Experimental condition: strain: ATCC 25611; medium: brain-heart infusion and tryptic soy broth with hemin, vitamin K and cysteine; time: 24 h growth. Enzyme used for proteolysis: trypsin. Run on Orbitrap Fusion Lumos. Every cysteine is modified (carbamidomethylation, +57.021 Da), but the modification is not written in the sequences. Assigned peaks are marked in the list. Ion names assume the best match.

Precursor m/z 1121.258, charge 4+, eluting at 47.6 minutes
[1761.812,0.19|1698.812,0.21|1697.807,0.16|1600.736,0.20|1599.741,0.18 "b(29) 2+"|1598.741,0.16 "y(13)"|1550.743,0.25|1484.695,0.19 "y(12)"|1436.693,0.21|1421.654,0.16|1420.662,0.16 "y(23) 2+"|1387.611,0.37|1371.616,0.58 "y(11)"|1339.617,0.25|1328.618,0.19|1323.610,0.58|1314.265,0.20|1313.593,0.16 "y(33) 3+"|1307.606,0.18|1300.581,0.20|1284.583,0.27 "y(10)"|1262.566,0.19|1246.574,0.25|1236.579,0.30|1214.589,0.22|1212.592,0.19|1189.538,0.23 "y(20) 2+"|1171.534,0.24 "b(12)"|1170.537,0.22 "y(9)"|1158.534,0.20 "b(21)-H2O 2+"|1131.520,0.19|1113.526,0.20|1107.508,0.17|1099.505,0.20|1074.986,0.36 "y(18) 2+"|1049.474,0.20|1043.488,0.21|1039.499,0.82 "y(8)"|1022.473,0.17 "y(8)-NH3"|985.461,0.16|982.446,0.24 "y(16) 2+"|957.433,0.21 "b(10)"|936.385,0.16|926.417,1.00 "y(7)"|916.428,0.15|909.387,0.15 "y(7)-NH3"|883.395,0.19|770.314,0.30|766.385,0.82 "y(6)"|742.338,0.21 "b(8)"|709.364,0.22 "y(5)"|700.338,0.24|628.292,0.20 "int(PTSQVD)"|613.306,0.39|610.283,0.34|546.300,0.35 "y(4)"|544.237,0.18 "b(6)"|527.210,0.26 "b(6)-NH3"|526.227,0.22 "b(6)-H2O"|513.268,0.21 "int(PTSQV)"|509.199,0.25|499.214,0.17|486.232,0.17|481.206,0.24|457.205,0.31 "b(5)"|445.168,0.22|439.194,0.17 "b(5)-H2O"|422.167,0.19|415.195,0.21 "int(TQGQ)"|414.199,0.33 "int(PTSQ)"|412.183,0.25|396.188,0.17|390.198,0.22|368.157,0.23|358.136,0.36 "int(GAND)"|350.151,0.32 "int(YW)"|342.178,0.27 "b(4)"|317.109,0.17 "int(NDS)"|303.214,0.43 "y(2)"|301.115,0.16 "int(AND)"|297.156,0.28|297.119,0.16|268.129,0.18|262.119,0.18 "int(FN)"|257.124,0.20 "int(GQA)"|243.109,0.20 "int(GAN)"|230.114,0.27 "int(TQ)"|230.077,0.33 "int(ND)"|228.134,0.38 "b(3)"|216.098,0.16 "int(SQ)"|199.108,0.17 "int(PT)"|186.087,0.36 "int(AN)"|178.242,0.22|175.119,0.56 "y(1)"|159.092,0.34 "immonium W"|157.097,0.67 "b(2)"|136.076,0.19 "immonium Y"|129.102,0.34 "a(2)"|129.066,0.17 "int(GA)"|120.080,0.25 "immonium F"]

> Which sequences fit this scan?
VGANDSPTSQVDNDNKYWITQGQAM[+15.9949]FNLSNMLCGYNEKR
Est. probability: 98%